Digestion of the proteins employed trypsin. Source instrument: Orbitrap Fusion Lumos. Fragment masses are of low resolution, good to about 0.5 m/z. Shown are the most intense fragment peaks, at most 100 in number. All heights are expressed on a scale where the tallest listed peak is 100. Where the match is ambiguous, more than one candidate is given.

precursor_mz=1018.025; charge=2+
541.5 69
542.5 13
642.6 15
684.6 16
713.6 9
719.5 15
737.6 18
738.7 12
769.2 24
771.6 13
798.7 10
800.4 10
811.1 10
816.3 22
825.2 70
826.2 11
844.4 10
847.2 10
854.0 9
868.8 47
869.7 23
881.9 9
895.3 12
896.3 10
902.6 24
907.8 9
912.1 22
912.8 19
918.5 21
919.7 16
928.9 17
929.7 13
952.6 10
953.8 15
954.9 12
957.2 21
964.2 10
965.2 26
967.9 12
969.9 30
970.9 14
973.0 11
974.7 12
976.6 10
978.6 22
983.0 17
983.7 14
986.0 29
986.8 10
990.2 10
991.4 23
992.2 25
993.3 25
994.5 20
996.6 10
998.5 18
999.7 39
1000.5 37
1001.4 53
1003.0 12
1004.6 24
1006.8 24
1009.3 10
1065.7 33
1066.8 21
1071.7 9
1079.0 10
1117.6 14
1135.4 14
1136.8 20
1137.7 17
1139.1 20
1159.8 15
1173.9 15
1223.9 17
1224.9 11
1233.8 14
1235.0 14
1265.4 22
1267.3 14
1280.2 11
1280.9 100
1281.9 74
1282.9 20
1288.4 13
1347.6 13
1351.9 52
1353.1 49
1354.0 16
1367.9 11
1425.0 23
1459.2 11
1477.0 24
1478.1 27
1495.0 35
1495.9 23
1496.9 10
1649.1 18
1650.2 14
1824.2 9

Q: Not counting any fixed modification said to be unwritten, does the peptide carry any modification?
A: Yes. Modification list: oxidation on M13.

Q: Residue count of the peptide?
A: Number of residues: 20.

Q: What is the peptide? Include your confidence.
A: VLSSPSLAGSAFM(ox)ETPPSIK
Confidence in the match: confident

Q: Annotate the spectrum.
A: 1280.9 is y(12), 1281.9 is y(12)+i, 825.2 is y(16)(2+), 541.5 is y(5), 1351.9 is y(13), 868.8 is y(17)(2+), 1495.0 is b(15), 1065.7 is y(9), 1495.9 is b(15)+i, 912.1 is y(18)(2+), 1066.8 is y(9)+i, 1136.8 is y(10), 1649.1 is y(16), 737.6 is b(8)-H2O, 1137.7 is y(10)+i, 1223.9 is y(11), 684.6 is b(7), 642.6 is y(6), 1650.2 is y(16)+i, 542.5 is y(5)+i, 771.6 is y(7), 1224.9 is y(11)+i, 1009.3 is p-H2O(2+), 952.6 is b(11)-H2O